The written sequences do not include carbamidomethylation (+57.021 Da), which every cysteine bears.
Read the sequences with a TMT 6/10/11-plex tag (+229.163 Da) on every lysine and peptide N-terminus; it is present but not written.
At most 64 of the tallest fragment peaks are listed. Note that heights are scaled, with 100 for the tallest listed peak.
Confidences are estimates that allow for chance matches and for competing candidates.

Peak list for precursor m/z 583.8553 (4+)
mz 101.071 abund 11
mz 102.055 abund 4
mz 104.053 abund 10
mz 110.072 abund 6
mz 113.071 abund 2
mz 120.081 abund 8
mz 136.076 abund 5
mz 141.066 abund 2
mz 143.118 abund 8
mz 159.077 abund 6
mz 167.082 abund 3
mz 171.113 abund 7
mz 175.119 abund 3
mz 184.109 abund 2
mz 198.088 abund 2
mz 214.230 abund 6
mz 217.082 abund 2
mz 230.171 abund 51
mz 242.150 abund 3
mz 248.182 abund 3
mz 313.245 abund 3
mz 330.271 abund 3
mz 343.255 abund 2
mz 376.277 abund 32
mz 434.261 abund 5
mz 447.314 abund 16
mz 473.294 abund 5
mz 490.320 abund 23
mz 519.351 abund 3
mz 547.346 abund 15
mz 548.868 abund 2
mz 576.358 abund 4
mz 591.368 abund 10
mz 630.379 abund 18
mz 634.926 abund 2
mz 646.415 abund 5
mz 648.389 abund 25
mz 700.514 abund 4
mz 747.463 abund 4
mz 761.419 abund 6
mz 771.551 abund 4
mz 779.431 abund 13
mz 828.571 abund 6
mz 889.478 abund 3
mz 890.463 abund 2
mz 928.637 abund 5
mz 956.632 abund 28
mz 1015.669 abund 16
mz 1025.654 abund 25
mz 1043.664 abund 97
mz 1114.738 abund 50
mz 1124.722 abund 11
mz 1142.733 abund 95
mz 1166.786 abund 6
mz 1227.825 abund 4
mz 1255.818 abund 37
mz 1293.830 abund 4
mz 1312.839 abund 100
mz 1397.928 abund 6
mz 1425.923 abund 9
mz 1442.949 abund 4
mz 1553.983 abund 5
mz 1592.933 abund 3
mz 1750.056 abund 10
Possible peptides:
#1 LKAGQSVIGLQMGTNK - confident, 99%
PTMs: only the fixed ones
Formula: C94[13C]12H185N24[15N]3O28S
Calculated mass: 2331.3917 Da
Error: +0.2 ppm
Intensity explained: 85%
Cleavages seen: 15 of 15
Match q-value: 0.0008
Stretches of unproven order: none
Matched peaks: imm Q (101.07) | imm M (104.05) | GT-H2O internal (141.07) | IG-CO internal (143.12) | GT internal (159.08) | IG internal (171.11) | whole tag (230.17) | LQ internal (242.15) | b_1 (343.26) | y_1 (376.28) | y_2-NH3 (473.29) | y_2 (490.32) | y_3 (591.37) | y_4-H2O (630.38) | y_4 (648.39) | b_2 (700.51) | y_5-H2O (761.42) | b_3 (771.55) | y_5 (779.43) | b_4 (828.57) | y_6-H2O (889.48) | y_6-NH3 (890.46) | a_5 (928.64) | b_5 (956.63) | a_6 (1015.67) | b_6-H2O (1025.65) | b_6 (1043.66) | a_7 (1114.74) | b_7-H2O (1124.72) | b_7 (1142.73) | a_8 (1227.83) | b_8 (1255.82) | b_9 (1312.84) | a_10 (1397.93) | b_10 (1425.92) | b_11 (1553.98)

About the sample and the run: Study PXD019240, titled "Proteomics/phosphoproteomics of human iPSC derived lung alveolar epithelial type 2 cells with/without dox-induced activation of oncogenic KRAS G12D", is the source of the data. Material from Homo sapiens was analysed. The sample: strain: iPSC line with NKX2-1 GFP and SFTPC tdTomato reporters; material: iPSC-derived alveolar epithelial type 2 cells; genotype: doxycycline-inducible KRAS G12D in AAVS1; extract: whole proteome; tmt mix: doxycycline vs vehicle. Digestion of the proteins employed trypsin. The experiment used Q Exactive HF-X as its mass spectrometer. Peaks come from MaxQuant's processed lists, in which most multiply charged fragments are given as 1+.